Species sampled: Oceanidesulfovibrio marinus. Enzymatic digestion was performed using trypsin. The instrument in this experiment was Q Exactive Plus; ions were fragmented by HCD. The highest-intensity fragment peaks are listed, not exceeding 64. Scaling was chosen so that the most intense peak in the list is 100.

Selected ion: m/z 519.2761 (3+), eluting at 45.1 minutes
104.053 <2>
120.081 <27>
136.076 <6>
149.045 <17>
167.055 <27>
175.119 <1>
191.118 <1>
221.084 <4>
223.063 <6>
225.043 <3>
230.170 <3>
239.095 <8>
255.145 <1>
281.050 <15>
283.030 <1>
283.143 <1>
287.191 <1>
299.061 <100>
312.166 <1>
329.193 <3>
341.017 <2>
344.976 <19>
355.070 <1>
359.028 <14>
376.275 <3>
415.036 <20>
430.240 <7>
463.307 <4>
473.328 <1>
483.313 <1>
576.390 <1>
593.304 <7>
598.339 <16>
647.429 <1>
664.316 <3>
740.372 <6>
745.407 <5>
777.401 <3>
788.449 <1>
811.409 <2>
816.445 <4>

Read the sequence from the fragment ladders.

The neutral mass calculated from the precursor m/z 519.2761 and charge 3+ is 1554.806 Da.

y series, read from the C-terminus, starting from water plus a proton (19.018):
y1 175.119: +156.101 = R
y3 329.193: +154.074 = possibly G + P
y4 430.240: +101.047 = T
y5 593.304: +163.064 = Y
y6 740.372: +147.068 = F
y7 811.409: +71.037 = A
Beyond the last y ion, up to the whole peptide (MH+): 744.40 = a gap of unknown composition

b ladder as read from the N-terminus, with a proton (1.007) as the base:
b1 287.191: +286.184 = G with the terminal +229.16
b3 483.313: +196.122 = possibly P + V
b4 598.339: +115.026 = D
b5 745.407: +147.068 = F
b6 816.445: +71.038 = A

What the steps support is [TMT6plex]-G{196.122}DFAFYT{154.074}R; they leave the rest open.

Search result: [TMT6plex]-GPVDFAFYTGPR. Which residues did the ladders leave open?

PV accounts for the 196.122 gap (calc. 196.121).
GP accounts for the 154.074 gap (calc. 154.074).
The peptide's calculated mass is 1554.803 Da.

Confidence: 99%
Fragment assignments: y1 = 175.119 | y3 = 329.193 | y4 = 430.240 | y5 = 593.304 | y6 = 740.372 | y7 = 811.409 | b1 = 287.191 | b3 = 483.313 | b4 = 598.339 | b5 = 745.407 | b6 = 816.445 | y2-17 = 255.145 | y3-17 = 312.166 | a6 = 788.449 | immonium F = 120.081 | immonium Y = 136.076 | whole tag = 230.170